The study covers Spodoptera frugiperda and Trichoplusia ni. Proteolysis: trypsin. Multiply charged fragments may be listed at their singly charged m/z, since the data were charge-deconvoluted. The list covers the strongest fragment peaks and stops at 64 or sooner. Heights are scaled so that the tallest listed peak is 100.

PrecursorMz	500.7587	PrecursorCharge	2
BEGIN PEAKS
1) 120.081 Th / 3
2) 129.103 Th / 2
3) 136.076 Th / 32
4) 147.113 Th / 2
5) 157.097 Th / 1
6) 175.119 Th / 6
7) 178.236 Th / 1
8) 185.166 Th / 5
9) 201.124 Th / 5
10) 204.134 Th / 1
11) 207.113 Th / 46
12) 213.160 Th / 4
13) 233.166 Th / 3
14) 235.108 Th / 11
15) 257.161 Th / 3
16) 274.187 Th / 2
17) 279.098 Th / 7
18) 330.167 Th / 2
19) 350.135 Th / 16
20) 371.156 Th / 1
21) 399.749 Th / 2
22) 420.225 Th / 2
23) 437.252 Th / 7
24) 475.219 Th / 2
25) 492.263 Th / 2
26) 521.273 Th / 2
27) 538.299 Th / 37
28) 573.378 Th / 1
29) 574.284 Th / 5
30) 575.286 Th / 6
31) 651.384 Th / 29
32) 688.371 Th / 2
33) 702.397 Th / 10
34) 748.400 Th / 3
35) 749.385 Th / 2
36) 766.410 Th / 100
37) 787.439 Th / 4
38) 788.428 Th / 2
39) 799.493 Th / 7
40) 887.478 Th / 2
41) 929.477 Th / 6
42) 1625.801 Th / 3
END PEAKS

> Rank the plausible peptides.
AYDITYVR (confidence 0.99)

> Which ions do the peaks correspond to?
imm Y at 136.076, y1 at 175.119, a2 at 207.113, b2 at 235.108, y2-NH3 at 257.161, y2 at 274.187, int YD at 279.098, int DIT at 330.167, b3 at 350.135, y3-NH3 at 420.225, y3 at 437.252, y4-NH3 at 521.273, y4 at 538.299, y5 at 651.384, y6-H2O at 748.400, y6-NH3 at 749.385, y6 at 766.410, y7 at 929.477